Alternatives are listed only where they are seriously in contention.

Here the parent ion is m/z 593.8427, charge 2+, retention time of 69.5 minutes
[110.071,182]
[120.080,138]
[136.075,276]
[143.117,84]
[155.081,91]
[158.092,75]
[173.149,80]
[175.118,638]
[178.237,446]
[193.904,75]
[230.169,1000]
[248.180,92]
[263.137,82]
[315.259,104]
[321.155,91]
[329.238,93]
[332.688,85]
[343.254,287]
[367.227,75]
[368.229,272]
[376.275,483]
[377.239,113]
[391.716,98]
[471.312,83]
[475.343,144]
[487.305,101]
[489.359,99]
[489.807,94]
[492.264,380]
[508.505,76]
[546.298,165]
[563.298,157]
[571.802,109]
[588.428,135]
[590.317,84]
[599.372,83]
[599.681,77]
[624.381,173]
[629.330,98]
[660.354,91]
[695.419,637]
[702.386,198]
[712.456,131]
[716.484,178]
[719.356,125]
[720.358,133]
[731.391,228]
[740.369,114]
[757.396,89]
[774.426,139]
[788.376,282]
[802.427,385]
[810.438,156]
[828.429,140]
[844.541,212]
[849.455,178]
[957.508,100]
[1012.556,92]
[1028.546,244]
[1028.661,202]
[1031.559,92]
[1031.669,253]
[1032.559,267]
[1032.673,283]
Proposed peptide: (+229.16)-FDAPAAPLR, confident, 99%
Modified residues: a TMT 6/10/11-plex tag on the N-terminus | Chemical formula: C52[13C]4H88N13[15N]O14 | Precursor error: -0.0 ppm | Share of listed intensity explained: 38% | Backbone bonds with an ion: 7 of 8 | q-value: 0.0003 | Source protein: Anaphase-promoting complex subunit 2 (TMEM210, A0ABI8AL07) | Species: Felis catus | Neutral mass: 1185.671 Da | Order taken from the database: P7-L8
Ions assigned:
[110.071,182] [unassigned]
[120.080,138] [F immonium]
[136.075,276] [unassigned]
[143.117,84] [unassigned]
[155.081,91] [unassigned]
[158.092,75] [y1-NH3]
[173.149,80] [unassigned]
[175.118,638] [y1]
[178.237,446] [unassigned]
[193.904,75] [unassigned]
[230.169,1000] [cleaved tag]
[248.180,92] [unassigned]
[263.137,82] [unassigned]
[315.259,104] [unassigned]
[321.155,91] [unassigned]
[329.238,93] [unassigned]
[332.688,85] [unassigned]
[343.254,287] [unassigned]
[367.227,75] [unassigned]
[368.229,272] [y3-NH3]
[376.275,483] [unassigned]
[377.239,113] [b1]
[391.716,98] [unassigned]
[471.312,83] [unassigned]
[475.343,144] [unassigned]
[487.305,101] [unassigned]
[489.359,99] [unassigned]
[489.807,94] [unassigned]
[492.264,380] [b2]
[508.505,76] [unassigned]
[546.298,165] [unassigned]
[563.298,157] [b3]
[571.802,109] [unassigned]
[588.428,135] [unassigned]
[590.317,84] [unassigned]
[599.372,83] [unassigned]
[599.681,77] [unassigned]
[624.381,173] [y6]
[629.330,98] [unassigned]
[660.354,91] [b4]
[695.419,637] [y7]
[702.386,198] [unassigned]
[712.456,131] [unassigned]
[716.484,178] [unassigned]
[719.356,125] [unassigned]
[720.358,133] [unassigned]
[731.391,228] [b5]
[740.369,114] [unassigned]
[757.396,89] [unassigned]
[774.426,139] [unassigned]
[788.376,282] [unassigned]
[802.427,385] [b6]
[810.438,156] [y8]
[828.429,140] [unassigned]
[844.541,212] [unassigned]
[849.455,178] [unassigned]
[957.508,100] [unassigned]
[1012.556,92] [b8]
[1028.546,244] [unassigned]
[1028.661,202] [unassigned]
[1031.559,92] [unassigned]
[1031.669,253] [unassigned]
[1032.559,267] [unassigned]
[1032.673,283] [unassigned]

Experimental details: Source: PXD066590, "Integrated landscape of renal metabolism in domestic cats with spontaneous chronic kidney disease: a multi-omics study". This one is from Felis catus. Sample conditions: material: kidney cortex. The digest was prepared with trypsin. MS used: Orbitrap Fusion Lumos.